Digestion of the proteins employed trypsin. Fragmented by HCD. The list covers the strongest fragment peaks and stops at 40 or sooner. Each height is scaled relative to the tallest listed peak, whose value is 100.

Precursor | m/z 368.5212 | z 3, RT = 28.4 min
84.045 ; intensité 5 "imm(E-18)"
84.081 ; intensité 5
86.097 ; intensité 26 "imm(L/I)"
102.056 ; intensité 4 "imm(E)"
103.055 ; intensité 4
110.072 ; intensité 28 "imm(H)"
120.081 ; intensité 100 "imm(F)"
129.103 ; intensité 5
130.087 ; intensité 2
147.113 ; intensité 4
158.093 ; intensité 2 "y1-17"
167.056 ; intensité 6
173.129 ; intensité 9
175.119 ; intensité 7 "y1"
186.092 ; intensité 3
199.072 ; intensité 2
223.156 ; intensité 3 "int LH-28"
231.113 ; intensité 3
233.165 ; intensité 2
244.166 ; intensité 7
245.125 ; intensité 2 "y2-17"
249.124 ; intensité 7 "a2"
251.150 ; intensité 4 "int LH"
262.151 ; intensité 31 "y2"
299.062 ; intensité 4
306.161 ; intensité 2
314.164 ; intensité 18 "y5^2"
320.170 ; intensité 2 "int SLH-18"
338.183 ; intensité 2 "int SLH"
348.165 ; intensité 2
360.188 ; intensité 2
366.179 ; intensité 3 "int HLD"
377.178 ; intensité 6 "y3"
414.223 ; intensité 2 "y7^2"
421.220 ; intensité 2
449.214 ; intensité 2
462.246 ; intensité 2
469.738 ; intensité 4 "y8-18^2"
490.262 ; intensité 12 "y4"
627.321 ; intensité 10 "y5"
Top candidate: FESLHLDSR (confident, 99%)
Mods: none
Molecular formula: C48H74N14O16
Monoisotopic mass: 1102.5407 Da
Error: +0.9 ppm
Share of listed intensity explained: 81%
Bond coverage: 6 of 8